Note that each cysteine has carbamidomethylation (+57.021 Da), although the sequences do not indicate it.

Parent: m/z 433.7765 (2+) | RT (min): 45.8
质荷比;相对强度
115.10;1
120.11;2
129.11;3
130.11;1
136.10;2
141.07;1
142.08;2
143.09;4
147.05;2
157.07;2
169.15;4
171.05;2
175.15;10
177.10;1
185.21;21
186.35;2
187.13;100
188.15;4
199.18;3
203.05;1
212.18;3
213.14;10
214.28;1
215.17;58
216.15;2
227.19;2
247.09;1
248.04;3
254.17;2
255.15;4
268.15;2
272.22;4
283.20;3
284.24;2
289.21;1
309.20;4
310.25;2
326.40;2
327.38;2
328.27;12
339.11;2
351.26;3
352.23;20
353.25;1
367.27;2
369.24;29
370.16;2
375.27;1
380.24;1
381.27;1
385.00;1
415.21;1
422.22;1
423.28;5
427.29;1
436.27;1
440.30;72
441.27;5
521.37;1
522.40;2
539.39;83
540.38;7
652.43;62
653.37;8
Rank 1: TLIVAPPR
Confidence in the match: very high
PTMs: none
Calculated monoisotopic mass: 865.5385 Da
Precursor mass error: -0.1 ppm
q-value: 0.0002
Neutral mass: 865.538 Da
Identified fragments:
175.15	y1
187.13	a2
215.17	b2
255.15	y2-17
272.22	y2
328.27	b3
351.26	y3-18
352.23	y3-17
353.25	y3-17 M+1
369.24	y3
370.16	y3 M+1
423.28	y4-17
440.30	y4
441.27	y4 M+1
539.39	y5
540.38	y5 M+1
652.43	y6
653.37	y6 M+1

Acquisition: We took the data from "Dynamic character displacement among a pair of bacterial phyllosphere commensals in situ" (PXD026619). Species listed for the study: Rhizobium sp. Leaf68 and Sphingomonas sp. Leaf257. The proteins had been digested by trypsin. The spectra come from Orbitrap Fusion, and fragmentation was by HCD. Fragment m/z values are accurate only to about 0.5.